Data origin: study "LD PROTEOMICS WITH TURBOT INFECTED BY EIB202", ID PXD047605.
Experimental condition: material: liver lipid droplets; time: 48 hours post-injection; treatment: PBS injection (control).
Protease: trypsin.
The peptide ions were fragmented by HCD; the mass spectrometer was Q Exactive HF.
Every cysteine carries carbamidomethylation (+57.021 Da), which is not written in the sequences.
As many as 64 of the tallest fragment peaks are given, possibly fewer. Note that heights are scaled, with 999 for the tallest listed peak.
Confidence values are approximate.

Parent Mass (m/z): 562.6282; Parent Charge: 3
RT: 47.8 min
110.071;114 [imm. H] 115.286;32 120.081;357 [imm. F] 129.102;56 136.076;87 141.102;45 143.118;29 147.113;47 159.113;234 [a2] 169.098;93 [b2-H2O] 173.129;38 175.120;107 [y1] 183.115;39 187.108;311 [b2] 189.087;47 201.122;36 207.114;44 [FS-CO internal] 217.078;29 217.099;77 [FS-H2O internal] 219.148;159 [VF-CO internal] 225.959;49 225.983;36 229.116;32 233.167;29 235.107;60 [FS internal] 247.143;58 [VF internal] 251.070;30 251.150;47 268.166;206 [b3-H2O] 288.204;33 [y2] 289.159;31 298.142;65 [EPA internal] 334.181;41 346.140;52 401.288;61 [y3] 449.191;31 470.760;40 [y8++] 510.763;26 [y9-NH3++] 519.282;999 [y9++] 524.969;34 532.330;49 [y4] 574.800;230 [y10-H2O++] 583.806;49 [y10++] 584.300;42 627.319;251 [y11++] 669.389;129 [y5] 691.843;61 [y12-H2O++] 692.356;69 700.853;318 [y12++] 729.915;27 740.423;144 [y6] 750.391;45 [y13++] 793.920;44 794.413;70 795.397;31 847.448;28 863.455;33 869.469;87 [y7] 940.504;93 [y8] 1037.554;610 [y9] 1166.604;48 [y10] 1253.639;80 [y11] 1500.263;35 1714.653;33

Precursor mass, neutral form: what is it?
Using (m/z − 1.00728) × 3, the mass is 1684.863 Da.

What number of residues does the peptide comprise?
15 amino acid residues.

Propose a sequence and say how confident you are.
VSVFSEPAEAHMLLR (prob. 0.99)

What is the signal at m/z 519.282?
The ion y9++ gives the peak at m/z 519.282; it corresponds to the last 9 residues (PAEAHMLLR), charge 2+.

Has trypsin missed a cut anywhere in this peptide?
The peptide contains none.

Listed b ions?
b2.

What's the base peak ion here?
The ion y9++ gives the peak at m/z 519.282; it corresponds to the last 9 residues (PAEAHMLLR), charge 2+.